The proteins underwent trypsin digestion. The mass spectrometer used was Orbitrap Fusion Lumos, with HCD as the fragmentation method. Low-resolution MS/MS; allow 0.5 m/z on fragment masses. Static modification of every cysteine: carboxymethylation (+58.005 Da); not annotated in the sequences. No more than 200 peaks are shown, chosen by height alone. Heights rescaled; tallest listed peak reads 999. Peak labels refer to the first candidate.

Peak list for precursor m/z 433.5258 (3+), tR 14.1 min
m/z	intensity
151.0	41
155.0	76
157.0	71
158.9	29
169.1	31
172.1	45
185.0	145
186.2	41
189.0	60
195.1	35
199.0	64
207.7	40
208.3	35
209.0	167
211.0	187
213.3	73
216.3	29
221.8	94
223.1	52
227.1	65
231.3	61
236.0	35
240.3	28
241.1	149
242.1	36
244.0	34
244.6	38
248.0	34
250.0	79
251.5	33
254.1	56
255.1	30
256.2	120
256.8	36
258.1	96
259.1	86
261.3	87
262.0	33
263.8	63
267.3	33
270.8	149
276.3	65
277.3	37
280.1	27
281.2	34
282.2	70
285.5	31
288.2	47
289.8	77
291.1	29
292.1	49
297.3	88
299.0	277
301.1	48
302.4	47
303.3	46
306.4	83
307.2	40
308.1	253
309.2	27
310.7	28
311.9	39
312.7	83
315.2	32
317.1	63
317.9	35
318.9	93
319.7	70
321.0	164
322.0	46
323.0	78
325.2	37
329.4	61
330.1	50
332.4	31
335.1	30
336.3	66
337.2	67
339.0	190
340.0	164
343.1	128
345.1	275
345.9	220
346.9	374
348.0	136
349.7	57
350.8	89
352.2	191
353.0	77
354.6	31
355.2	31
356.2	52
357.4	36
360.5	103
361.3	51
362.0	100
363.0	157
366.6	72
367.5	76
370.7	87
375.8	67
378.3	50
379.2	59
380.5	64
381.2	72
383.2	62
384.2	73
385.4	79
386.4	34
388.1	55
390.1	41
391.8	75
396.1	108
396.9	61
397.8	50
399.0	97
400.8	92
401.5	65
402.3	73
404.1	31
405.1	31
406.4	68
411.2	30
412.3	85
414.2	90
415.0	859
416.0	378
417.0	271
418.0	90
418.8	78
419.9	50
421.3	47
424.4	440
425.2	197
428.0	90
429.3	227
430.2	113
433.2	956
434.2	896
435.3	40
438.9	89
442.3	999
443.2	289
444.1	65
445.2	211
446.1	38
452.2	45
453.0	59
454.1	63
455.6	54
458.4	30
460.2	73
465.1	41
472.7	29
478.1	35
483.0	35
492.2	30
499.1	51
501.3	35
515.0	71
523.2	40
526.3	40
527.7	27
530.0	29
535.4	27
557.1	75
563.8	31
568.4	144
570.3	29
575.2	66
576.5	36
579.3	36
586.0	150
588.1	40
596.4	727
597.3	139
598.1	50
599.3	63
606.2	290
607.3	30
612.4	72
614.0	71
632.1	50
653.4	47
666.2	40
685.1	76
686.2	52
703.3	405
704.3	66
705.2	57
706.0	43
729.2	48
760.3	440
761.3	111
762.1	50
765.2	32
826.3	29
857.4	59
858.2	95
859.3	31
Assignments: {"308.1": "y2", "445.2": "y3", "606.2": "y4", "703.3": "y5", "352.2": "y5++", "760.3": "y6", "857.4": "y7", "429.3": "y7++", "258.1": "b2", "355.2": "b3", "442.3": "b4", "221.8": "b4++", "596.4": "b6", "346.9": "b7++", "261.3": "b5-H2O++", "443.2": "b4 13C", "446.1": "y3 13C", "597.3": "b6 13C", "607.3": "y4 13C", "704.3": "y5 13C", "761.3": "y6 13C"}
Matches:
1) TRPSPGPCHCK - 99%
Calculated mass: 1297.5543 Da; Matched intensity: 25%; Backbone bonds with an ion: 8 of 10; Source protein: Kinesin-like protein KIF1A (Kif1a, P33173); Organism: Mus musculus; Neutral mass: 1297.556 Da; Residues the ladder does not order: T1-R2, C10-K11